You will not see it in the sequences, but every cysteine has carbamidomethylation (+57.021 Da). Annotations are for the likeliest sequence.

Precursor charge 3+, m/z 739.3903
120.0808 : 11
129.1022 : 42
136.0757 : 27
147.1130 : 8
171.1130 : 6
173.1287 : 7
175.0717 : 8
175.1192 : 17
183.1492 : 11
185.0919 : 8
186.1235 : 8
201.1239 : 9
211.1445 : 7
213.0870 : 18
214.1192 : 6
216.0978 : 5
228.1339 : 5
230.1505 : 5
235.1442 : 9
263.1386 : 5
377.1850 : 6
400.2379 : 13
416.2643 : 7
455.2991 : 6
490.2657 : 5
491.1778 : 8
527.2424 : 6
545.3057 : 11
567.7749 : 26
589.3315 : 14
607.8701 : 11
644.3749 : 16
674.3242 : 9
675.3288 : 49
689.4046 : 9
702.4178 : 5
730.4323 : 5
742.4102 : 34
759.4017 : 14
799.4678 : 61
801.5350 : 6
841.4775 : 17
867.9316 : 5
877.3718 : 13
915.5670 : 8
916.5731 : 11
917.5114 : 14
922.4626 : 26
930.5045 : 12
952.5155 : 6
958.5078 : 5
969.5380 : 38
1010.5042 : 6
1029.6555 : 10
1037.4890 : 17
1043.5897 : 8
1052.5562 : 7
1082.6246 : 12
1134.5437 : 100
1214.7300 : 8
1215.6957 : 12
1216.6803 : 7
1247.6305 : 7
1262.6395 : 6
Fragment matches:
Y immonium	136.0757
int(GL)	171.1130
y1	175.1192
int(IP-28)	183.1492
int(PD-28)	185.0919
int(NV-28)	186.1235
int(IP)	211.1445
int(PD)	213.0870
int(NV)	214.1192
int(VQ)	228.1339
y4	416.2643
b4	455.2991
int(PDYD)	491.1778
y5	545.3057
y10^2	567.7749
y6	644.3749
b7	742.4102
y7	759.4017
b8	841.4775
y8	922.4626
b9-17	952.5155
b9	969.5380
y9	1037.4890
b10	1082.6246
y10	1134.5437
y11	1247.6305
Candidates: {"KNVITADVQIPDYDVEAGLR": "confident, 99%"}
Calculated monoisotopic mass: 2215.1485 Da
Intensity explained: 51%
Backbone bonds with an ion: 12 of 19
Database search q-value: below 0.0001
Precursor neutral mass: 2215.149 Da

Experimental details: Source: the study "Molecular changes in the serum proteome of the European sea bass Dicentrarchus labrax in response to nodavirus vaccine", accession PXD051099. The analysed material came from Dicentrarchus labrax. Conditions of this sample: material: blood serum. Proteins were cut into peptides with trypsin. Instrument used: Orbitrap Exploris 480.